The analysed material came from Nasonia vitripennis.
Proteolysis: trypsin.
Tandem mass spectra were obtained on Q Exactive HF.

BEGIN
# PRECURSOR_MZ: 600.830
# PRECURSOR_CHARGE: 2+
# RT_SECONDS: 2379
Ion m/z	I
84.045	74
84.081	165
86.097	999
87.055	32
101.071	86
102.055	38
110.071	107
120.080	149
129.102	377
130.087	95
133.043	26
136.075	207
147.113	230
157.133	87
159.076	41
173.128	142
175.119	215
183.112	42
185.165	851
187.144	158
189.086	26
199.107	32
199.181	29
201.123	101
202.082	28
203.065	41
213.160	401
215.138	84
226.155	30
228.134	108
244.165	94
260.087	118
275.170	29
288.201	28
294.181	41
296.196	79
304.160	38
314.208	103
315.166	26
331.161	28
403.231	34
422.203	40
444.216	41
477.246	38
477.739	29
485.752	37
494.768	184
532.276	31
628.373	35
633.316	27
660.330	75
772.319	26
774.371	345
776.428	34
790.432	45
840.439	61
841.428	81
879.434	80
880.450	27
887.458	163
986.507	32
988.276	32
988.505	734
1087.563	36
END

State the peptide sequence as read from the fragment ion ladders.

The neutral mass is 1199.645 Da for the 2+ precursor at m/z 600.830.

Reading the y ions from the C-terminus, with water plus a proton (19.018) as the start:
y1 175.119: +156.101 = R
y2 304.160: +129.041 = E
y3 403.231: +99.071 = V
y4 532.276: +129.045 = E
y5 660.330: +128.054 = Q
y6 774.371: +114.041 = N
y7 887.458: +113.087 = L/I
y8 988.505: +101.047 = T
y9 1087.563: +99.058 = V
How far from the last y ion to MH+? 113.09 = L/I

b ions: N-terminus first, starting mass one proton (1.007):
b2 213.160: +212.153 = possibly L/I + V (order not shown)
b3 314.208: +101.048 = T

For the matched peptide, IVTLNQEVER, the calculated mass is 1199.651 Da. Note that the steps do not separate L from I.

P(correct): 99%
Annotation: 84.045 (Imm-E-H2O) | 86.097 (Imm-L/I) | 87.055 (Imm-N) | 101.071 (Imm-Q) | 102.055 (Imm-E) | 173.128 (int VT-CO) | 175.119 (y1) | 183.112 (int VT-H2O) | 185.165 (a2) | 187.144 (int TL-CO) | 201.123 (int VT) | 213.160 (b2) | 215.138 (int TL) | 228.134 (int LN) | 296.196 (b3-H2O) | 304.160 (y2) | 314.208 (b3) | 403.231 (y3) | 485.752 (y8-H2O^2+) | 532.276 (y4) | 660.330 (y5) | 774.371 (y6) | 887.458 (y7) | 988.505 (y8) | 1087.563 (y9)